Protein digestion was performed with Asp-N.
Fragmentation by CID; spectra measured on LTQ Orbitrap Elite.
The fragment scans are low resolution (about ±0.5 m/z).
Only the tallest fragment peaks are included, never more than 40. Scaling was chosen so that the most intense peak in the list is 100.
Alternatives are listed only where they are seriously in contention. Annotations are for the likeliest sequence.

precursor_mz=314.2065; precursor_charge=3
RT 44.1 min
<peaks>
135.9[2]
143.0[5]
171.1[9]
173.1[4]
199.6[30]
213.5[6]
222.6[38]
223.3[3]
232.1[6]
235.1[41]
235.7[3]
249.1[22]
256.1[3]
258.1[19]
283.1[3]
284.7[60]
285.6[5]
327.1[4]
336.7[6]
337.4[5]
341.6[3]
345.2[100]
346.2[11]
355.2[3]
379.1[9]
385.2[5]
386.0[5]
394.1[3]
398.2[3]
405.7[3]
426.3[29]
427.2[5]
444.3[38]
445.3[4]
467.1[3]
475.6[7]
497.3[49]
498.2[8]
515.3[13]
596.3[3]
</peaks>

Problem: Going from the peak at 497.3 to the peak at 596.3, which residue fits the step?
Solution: The peaks are 99.0 apart, matching valine (V) with residue mass 99.1.

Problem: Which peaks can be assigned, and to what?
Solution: y4^2 = 222.6, y2 = 232.1, b5^2 = 249.1, b2 = 256.1, y5^2 = 258.1, y3 = 345.2, b7^2 = 355.2, b4 = 426.3, y4 = 444.3, y4 13C = 445.3, b5 = 497.3, b5 13C = 498.2, y5 = 515.3, b6 = 596.3

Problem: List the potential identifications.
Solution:
- VRAVAVLRG (almost certain)

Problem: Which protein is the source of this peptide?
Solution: Superoxide dismutase [Cu-Zn] (sod1, P28758), residues 2 to 10.

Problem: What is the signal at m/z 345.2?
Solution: m/z 345.2 is labelled y3, which refers to the last 3 residues (LRG), charge 1+.

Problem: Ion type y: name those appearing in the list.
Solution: y2, y3, y4 and y5.

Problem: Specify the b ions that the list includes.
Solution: b2, b4, b5, b6 and b7.